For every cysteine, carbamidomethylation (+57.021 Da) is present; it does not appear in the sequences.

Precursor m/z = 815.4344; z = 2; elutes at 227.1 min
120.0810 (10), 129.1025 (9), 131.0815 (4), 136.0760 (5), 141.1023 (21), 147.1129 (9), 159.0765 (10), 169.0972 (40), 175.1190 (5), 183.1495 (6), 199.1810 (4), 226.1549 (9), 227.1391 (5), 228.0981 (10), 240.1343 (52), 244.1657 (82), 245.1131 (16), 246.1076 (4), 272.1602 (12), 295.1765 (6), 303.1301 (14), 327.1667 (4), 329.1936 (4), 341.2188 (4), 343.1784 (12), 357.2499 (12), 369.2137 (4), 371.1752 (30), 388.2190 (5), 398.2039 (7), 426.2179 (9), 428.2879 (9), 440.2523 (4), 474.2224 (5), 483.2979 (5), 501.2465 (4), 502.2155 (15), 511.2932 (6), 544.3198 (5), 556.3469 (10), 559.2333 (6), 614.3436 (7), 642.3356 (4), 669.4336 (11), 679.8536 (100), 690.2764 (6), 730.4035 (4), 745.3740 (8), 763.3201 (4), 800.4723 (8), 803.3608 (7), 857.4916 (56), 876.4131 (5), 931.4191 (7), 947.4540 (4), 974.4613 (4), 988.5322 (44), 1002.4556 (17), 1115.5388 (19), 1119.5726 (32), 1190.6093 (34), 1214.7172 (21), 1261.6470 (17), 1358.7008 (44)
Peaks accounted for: 679.8536 (y13 2+) | 244.1657 (y2) | 857.4916 (y8) | 240.1343 (internal-PAA) | 988.5322 (y9) | 1358.7008 (y13) | 169.0972 (internal-PA) | 1190.6093 (y11) | 1119.5726 (y10) | 371.1752 (internal-PAAM) | 141.1023 (internal-PA-CO) | 1261.6470 (y12) | 502.2155 (internal-PAAMM) | 272.1602 (b3) | 357.2499 (y3) | 669.4336 (y6) | 159.0765 (b2) | 556.3469 (y5) | 147.1129 (y1) | 226.1549 (y2-H2O) | 428.2879 (y4) | 129.1025 (y1-H2O) | 800.4723 (y7) | 511.2932 (b6) | 559.2333 (internal-PAAMMG) | 227.1391 (y2-NH3) | 341.2188 (a4) | 440.2523 (b5) | 131.0815 (a2) | 369.2137 (b4)
Hits:
- TGIPAAMMGMLQALPK [very strong]
Modified residues: none; Elemental formula: C71H124N18O19S3; Monoisotopic mass: 1628.8452 Da; Matched intensity: 73%; Precursor neutral mass: 1628.854 Da

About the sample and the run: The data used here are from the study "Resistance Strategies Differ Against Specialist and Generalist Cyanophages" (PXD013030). The sample: organism: Synechococcus; treatment: cyanophage infection. Proteins were proteolysed with trypsin. Which instrument and fragmentation? Q Exactive and HCD.